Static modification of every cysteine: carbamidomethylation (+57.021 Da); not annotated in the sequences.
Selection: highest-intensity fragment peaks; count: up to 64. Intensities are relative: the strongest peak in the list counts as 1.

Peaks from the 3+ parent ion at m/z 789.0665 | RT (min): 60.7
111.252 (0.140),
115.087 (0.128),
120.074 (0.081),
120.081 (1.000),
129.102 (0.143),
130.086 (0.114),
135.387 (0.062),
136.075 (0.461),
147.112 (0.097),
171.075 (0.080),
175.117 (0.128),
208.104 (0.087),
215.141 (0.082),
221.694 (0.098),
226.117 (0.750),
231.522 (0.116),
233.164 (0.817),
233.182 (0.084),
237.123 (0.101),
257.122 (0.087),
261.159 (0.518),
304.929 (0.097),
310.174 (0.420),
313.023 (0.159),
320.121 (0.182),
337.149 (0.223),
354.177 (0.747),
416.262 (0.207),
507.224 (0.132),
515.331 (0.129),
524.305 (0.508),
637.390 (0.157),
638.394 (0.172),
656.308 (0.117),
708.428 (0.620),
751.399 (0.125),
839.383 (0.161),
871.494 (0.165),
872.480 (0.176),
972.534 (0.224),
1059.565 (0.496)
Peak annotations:
| m/z | ion |
|---|---|
| 147.112 | y1 |
| 310.174 | y2 |
| 524.305 | y4 |
| 637.390 | y5 |
| 708.428 | y6 |
| 871.494 | y7 |
| 972.534 | y8 |
| 1059.565 | y9 |
| 261.159 | b2 |
| 507.224 | b4 |
| 129.102 | y1-H2O |
| 130.086 | y1-NH3 |
| 233.164 | a2 |
| 226.117 | internal QP |
| 257.122 | internal QQ |
| 320.121 | internal DGF |
| 354.177 | internal QPQ |
| 120.081 | imm(F) |
| 136.075 | imm(Y) |
| 638.394 | y5 iso1 |
Top hit: FLMDGFQPQQLSTYALTLYK selected as M+1, probability 90%
Modifications: none
Calculated mass: 2363.1872 Da
Neutral mass: 2364.178 Da (M+1 peak)
Order not fixed by the main ion series: F1-L2, M3-D4, G5-L11, T17-L18

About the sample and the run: The sample is from Homo sapiens. The peptides come from proteins digested with trypsin. The data were collected using HCD fragmentation.